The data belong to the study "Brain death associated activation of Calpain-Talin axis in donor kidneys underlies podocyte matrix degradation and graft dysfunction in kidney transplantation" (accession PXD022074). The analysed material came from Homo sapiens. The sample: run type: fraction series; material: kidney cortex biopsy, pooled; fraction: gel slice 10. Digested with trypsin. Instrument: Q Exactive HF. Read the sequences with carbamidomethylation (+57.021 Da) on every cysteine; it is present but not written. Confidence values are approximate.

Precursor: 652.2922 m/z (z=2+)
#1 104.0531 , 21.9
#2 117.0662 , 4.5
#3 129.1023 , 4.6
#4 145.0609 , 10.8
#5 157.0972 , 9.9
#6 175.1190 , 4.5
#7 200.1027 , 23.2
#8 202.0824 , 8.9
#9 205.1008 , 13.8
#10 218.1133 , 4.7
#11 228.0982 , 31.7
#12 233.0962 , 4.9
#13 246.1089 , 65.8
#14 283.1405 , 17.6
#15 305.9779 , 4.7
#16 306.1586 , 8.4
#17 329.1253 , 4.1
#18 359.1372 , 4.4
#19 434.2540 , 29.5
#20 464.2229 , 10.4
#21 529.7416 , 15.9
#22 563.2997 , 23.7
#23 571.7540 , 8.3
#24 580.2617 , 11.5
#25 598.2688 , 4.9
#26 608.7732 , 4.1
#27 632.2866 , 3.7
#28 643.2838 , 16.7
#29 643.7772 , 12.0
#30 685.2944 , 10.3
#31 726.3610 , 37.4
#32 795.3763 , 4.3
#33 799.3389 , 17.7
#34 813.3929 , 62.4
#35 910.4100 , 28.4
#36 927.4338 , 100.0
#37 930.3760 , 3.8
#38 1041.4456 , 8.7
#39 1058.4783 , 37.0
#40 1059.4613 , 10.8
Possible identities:
  SGTMNSYEMRK, almost certain, 99%
Mass error: +0.1 ppm
Matched intensity: 83%
Bond coverage: 8 of 10
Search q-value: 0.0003
Protein match: Calpain-2 catalytic subunit (CAPN2, P17655)
Residues: 619-629
Species: Homo sapiens
What each peak is: {"y7": 927.43, "b3": 246.11, "y6": 813.39, "y5": 726.36, "y8": 1058.48, "b3-18": 228.10, "y3": 434.25, "y7-17": 910.41, "y4": 563.30, "immonium M": 104.05, "precursor-18^2": 643.28, "y8^2": 529.74, "int(TM-28)": 205.10, "precursor-17^2": 643.78, "y9^2": 580.26, "b2": 145.06, "y7^2": 464.22, "int(NS)": 202.08, "y8-17": 1041.45, "y9-17^2": 571.75, "int(TM)": 233.10, "a3": 218.11, "y1-18": 129.10, "a2": 117.07, "b4-18": 359.14, "y6-18": 795.38, "y10^2": 608.77}